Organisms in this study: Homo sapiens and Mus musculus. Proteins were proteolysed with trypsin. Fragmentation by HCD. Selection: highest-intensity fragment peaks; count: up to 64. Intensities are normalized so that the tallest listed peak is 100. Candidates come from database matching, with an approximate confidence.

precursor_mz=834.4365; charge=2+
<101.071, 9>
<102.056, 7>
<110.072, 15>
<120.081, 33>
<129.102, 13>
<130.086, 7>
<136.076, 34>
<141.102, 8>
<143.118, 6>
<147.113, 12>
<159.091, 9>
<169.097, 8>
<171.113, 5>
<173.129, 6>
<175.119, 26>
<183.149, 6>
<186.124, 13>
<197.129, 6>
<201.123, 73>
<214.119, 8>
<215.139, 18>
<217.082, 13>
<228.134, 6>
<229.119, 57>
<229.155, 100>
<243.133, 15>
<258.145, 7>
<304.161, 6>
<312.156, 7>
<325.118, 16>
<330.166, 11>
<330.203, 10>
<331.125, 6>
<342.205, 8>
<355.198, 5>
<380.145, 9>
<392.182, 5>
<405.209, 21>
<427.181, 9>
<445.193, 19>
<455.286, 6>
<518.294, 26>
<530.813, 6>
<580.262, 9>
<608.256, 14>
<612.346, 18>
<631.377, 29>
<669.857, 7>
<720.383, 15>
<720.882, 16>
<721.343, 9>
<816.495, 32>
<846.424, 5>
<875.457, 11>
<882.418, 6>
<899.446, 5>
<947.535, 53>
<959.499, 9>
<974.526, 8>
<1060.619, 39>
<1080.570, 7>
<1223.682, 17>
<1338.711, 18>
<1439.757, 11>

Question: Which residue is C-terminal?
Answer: R, that is, arginine.

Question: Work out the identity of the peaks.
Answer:
- 102.056: immonium E
- 136.076: immonium Y
- 175.119: y1
- 197.129: int(LT-H2O)
- 201.123: a2
- 215.139: int(LT)
- 217.082: int(TD)
- 229.119: b2
- 304.161: y2
- 312.156: b3-H2O
- 330.166: b3
- 380.145: int(TDY)
- 392.182: int(DYL)
- 405.209: y3
- 427.181: b4-H2O
- 445.193: b4
- 518.294: y4
- 530.813: y8++
- 580.262: a5
- 608.256: b5
- 612.346: y9++
- 631.377: y5
- 669.857: y10++
- 720.383: y11++
- 720.882: y11++ isotope
- 721.343: b6
- 816.495: y6
- 947.535: y7
- 1060.619: y8
- 1223.682: y9
- 1338.711: y10
- 1439.757: y11

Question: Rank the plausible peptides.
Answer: DLTDYLMK[Carbamidomethyl]ILTER
ID confidence: highly likely, 90%
Competing matches: none in contention

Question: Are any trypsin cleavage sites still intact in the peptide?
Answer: Zero missed sites.

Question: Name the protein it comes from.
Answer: Actin, cytoplasmic 2 (ACTG1, P63261, Homo sapiens), residues 184 to 196; it is shared, with other genes numbering 14.

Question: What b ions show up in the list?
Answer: b2, b3, b4, b5 and b6.